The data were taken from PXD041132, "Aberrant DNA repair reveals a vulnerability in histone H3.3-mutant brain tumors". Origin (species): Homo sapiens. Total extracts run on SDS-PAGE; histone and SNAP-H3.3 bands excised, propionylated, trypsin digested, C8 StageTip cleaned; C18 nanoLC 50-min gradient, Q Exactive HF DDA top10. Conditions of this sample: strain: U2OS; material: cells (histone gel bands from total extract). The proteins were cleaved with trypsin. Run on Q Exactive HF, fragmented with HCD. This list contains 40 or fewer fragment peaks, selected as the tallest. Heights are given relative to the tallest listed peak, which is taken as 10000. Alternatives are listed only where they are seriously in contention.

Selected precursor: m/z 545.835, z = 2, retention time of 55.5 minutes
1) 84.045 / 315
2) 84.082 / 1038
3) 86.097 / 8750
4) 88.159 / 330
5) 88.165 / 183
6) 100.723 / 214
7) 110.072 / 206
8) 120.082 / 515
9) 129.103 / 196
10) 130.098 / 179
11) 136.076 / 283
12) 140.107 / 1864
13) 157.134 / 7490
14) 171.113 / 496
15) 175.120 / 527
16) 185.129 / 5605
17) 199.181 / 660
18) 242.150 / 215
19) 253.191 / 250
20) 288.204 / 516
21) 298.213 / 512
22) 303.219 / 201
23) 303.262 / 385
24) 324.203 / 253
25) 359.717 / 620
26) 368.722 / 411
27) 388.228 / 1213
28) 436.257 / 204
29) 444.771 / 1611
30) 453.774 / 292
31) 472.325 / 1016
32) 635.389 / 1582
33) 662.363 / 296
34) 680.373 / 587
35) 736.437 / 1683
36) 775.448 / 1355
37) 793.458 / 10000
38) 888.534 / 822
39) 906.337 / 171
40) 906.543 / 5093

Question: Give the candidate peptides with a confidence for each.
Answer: ALLGTYK[+56.0262]RL, 90%

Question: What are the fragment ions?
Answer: 86.097: imm(L/I), 136.076: imm(Y), 157.134: a2, 171.113: internal LG, 185.129: b2, 288.204: y2, 298.213: b3, 359.717: y5-H2O++, 368.722: y5++, 388.228: y6-H2O++, 444.771: y7-H2O++, 453.774: y7++, 472.325: y3, 635.389: y4, 736.437: y5, 775.448: y6-H2O, 793.458: y6, 888.534: y7-H2O, 906.543: y7

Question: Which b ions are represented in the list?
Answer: b2 and b3.